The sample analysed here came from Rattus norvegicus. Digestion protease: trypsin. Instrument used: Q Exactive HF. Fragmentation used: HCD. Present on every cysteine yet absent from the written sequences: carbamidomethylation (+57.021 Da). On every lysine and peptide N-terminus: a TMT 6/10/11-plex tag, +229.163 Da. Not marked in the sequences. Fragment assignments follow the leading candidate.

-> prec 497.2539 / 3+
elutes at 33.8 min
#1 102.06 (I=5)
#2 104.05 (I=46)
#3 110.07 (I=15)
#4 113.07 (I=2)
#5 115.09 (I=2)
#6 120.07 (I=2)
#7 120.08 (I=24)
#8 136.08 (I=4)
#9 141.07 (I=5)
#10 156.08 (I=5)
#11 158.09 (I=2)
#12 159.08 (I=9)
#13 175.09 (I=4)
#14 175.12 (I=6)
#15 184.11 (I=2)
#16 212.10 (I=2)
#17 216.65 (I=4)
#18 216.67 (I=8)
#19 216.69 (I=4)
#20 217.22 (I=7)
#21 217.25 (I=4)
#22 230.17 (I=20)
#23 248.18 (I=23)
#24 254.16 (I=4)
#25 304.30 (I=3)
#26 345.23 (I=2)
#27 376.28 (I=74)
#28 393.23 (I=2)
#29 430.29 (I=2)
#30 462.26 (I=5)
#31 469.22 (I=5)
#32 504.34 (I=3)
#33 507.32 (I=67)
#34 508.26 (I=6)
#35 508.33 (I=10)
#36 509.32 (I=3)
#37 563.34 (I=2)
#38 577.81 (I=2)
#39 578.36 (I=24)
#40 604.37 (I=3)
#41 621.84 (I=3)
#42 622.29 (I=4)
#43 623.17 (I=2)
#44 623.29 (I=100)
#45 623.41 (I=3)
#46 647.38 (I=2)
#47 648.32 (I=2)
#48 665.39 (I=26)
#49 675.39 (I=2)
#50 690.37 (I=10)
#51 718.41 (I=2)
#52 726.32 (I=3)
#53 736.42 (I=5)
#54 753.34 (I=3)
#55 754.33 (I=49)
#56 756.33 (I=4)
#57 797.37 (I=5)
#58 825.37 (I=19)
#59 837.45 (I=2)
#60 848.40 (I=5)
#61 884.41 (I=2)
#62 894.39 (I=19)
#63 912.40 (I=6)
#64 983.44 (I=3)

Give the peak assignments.
  376.28 y1 +K
  507.32 y2 +M
  254.16 y2²⁺
  578.36 y3 +A
  665.39 y4 +S
  736.42 y5 +A
  393.23 b1 +Y
  508.26 b2 +D
  623.29 b3 +D
  754.33 b4 +M
  825.37 b5 +A
  912.40 b6 +S
  983.44 b7 +A
  647.38 y4-H2O
  894.39 b6-H2O
  797.37 a5
  141.07 int AS-H2O
  159.08 int AS
  104.05 M immonium
  136.08 Y immonium
  230.17 tag ion

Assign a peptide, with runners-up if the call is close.
YDDMASAMK (almost certain)

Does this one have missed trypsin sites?
None were missed.

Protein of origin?
14-3-3 protein eta (Ywhah, P68511), residues 20 to 28.

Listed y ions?
y1, y2, y3, y4 and y5.

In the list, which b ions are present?
b1, b2, b3, b4, b5, b6 and b7.